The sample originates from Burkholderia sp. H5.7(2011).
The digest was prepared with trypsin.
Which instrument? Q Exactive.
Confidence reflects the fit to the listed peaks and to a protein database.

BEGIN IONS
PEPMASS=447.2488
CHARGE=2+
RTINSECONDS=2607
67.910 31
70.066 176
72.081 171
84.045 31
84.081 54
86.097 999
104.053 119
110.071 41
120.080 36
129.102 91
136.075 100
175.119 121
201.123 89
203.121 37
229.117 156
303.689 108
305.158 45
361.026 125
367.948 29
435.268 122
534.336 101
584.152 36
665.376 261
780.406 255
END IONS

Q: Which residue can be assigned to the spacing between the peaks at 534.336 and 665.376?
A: Between the peaks lies a gap of 131.040, matching methionine (M), for which the residue mass is 131.040.

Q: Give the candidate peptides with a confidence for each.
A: IDMVIFR - very strong, 99%

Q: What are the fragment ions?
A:
imm. L/I: 86.10
y(5): 665.38
y(6): 780.41
imm. V: 72.08
b(2): 229.12
y(3): 435.27
y(1): 175.12
imm. M: 104.05
y(4): 534.34
a(2): 201.12
y(2)-NH3: 305.16
imm. F: 120.08